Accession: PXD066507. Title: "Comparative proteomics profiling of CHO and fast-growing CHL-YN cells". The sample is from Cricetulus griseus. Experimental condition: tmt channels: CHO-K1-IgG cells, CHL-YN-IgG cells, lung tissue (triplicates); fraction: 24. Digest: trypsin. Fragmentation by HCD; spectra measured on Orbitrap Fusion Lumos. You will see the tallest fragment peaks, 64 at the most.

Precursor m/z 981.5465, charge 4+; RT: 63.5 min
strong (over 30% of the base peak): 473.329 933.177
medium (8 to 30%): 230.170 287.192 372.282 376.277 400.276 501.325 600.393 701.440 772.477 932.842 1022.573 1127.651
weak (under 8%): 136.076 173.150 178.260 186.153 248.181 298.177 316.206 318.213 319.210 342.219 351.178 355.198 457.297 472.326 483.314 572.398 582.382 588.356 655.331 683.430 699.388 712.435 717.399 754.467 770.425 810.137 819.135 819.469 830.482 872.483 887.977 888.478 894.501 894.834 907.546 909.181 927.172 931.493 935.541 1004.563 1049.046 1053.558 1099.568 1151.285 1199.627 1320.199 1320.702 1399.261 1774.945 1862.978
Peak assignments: y1 +K[TMT6plex] 376.277, y2 +P 473.329, y3 +D 588.356, y4 +E 717.399, y5 +L 830.482, y8 +PSL 1127.651, b1 +[TMT6plex]-G 287.192, b2 +I 400.276, b3 +T 501.325, b4 +V 600.393, b5 +T 701.440, b6 +A 772.477, b7 +Y 935.541, b8 +S 1022.573, b15++ 872.483, b19+++ 819.135, b21+++ +PE 894.501, b22+++ +D 932.842, y4-H2O 699.388, b3-H2O 483.314, b4-H2O 582.382, b5-H2O 683.430, b6-H2O 754.467, b8-H2O 1004.563, a2 372.282, a4 572.398, a7 907.546, SPL internal 298.177, SPLG internal 355.198, PSLLED internal 655.331, PWAK[TMT6plex] internal 712.435, immonium Y 136.076, whole tag 230.170, b19+++ isotope 819.469, b21+++ isotope 894.834, b22+++ isotope 933.177
Best hit: [TMT6plex]-GITVTAYSPLGSPNRPWAK[TMT6plex]PEDPSLLEDPK[TMT6plex]
Match confidence: very high
Chemical formula: C170[13C]12H287N40[15N]3O52
Calculated mass: 3922.1449 Da
Mass error: +3.1 ppm
Matched intensity: 81%
Bonds covered: 17 of 29
Source protein: Aldose reductase-related protein 2 (AKR1B8, O08782)
Protein positions: 204-233